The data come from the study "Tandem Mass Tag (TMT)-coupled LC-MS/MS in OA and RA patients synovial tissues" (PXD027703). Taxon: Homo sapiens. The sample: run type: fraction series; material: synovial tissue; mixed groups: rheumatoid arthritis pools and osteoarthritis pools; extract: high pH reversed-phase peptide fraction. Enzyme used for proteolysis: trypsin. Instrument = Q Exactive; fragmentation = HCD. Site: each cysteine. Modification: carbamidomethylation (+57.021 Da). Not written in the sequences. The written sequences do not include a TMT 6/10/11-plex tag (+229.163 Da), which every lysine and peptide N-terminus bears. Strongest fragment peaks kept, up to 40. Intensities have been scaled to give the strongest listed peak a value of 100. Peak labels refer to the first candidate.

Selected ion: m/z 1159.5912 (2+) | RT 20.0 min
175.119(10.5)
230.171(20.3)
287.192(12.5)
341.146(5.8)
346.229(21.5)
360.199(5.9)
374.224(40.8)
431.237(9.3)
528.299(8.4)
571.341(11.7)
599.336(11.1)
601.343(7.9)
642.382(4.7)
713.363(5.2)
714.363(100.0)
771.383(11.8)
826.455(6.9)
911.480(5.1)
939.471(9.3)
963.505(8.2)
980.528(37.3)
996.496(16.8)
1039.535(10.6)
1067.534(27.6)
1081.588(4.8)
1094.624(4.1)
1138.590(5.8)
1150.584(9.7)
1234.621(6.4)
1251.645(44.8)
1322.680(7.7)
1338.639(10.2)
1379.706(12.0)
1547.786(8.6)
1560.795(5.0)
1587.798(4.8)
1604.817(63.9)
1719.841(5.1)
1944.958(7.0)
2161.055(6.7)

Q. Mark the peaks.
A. y1 = 175.12, y3 = 360.20, y4 = 431.24, y6 = 601.34, y8 = 826.46, y10 = 980.53, y12 = 1138.59, y13 = 1251.65, y14 = 1322.68, y15 = 1379.71, y17 = 1547.79, y18 = 1604.82, y19 = 1719.84, y22 = 1944.96, b1 = 287.19, b2 = 374.22, b4 = 528.30, b5 = 599.34, b6 = 714.36, b7 = 771.38, b9 = 939.47, b10 = 996.50, b11 = 1067.53, b14 = 1338.64, y10-NH3 = 963.51, y13-NH3 = 1234.62, y18-NH3 = 1587.80, a2 = 346.23, a5 = 571.34, a9 = 911.48, a11 = 1039.54, p-H2O^2+ = 1150.58, internal PGAD = 341.15, cleaved tag = 230.17

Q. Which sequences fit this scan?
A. GSPGADGPAGAP[Oxidation]GTPGPQGIAGQR, probability 90%

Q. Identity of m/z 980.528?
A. mz=980.528; ion=y10; description=the last 10 residues (PGPQGIAGQR), charge 1+